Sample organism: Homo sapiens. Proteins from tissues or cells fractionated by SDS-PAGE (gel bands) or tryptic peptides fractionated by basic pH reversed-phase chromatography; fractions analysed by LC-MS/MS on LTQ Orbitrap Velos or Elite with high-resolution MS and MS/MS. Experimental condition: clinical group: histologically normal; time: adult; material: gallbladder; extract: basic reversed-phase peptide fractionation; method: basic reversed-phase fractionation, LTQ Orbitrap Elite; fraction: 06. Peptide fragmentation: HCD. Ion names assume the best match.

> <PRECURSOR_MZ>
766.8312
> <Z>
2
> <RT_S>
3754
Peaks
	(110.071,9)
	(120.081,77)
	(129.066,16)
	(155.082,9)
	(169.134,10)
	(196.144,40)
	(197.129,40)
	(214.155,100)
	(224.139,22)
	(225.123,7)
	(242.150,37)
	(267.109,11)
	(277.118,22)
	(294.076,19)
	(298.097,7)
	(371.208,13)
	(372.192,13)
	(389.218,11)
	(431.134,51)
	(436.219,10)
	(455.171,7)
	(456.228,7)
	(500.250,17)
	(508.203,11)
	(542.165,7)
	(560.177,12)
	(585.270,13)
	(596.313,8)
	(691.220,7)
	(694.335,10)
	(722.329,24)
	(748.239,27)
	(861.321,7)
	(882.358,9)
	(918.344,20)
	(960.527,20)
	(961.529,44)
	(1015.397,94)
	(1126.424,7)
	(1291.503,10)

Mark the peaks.
  294.08 y2
  431.13 y3
  560.18 y4
  691.22 y5
  748.24 y6
  861.32 y7
  918.34 y8
  1015.40 y9
  508.20 y9++
  1291.50 y11
  242.15 b2
  389.22 b3
  542.17 y4-H2O
  1126.42 y10-H2O
  224.14 b2-H2O
  225.12 b2-NH3
  371.21 b3-H2O
  372.19 b3-NH3
  500.25 b4-H2O
  214.16 a2
  155.08 int(PG)
  267.11 int(EH)
  277.12 int(FE)
  298.10 int(HC(+57.02))
  455.17 int(GMEH)
  456.23 int(PGLGM)
  585.27 int(PGLGME)
  110.07 imm H
  120.08 imm F

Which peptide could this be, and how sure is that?
QIFEPGLGMEHC(+57.02)D (secure, 99%)